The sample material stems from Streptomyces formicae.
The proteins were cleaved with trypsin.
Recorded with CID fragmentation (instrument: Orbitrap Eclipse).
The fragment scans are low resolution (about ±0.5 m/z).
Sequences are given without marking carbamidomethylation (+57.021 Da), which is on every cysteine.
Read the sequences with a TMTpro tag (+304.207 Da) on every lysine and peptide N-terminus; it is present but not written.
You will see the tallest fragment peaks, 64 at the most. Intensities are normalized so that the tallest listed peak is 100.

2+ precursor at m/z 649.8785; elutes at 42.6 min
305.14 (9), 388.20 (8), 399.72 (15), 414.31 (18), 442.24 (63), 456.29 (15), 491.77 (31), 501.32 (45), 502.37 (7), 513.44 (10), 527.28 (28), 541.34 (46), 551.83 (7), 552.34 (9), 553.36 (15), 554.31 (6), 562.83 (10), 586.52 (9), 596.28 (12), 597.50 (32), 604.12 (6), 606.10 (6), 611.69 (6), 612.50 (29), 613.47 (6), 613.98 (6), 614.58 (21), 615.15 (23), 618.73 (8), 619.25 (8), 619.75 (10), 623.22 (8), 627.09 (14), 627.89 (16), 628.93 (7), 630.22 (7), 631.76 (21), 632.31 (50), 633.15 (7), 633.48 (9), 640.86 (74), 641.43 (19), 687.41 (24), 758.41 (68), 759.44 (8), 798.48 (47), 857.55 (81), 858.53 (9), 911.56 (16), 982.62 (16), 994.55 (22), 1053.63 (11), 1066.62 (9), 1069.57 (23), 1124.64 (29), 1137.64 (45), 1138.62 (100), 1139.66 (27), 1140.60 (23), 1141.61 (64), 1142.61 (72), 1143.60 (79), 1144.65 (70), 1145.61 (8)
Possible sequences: {"HVAGEIAAAR": "very high"}
Mods: only the fixed ones
Elemental formula: C50[13C]7H96N16[15N]2O16
Intensity explained: 45%
Bonds covered: 9 of 9
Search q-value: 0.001
Protein: Secreted subtilisin-like protease (KY5_1731, A0A291Q4X0)
Species: Streptomyces formicae
Observed mass: 1297.742 Da
Specificity: one end was not made by the enzyme
Residues the ladder does not order: none
Explained peaks:
388.20 → y_4
399.72 → b_5^2
414.31 → a_1
442.24 → b_1
456.29 → b_6^2
491.77 → b_7^2
501.32 → y_5
502.37 → y_5 isotope
513.44 → a_2
527.28 → b_8^2
541.34 → b_2
562.83 → b_9^2
612.50 → b_3
613.47 → b_3 isotope
630.22 → y_6
640.86 → precursor-H2O^2
687.41 → y_7
758.41 → y_8
759.44 → y_8 isotope
798.48 → b_5
857.55 → y_9
858.53 → y_9 isotope
911.56 → b_6
982.62 → b_7
1053.63 → b_8
1124.64 → b_9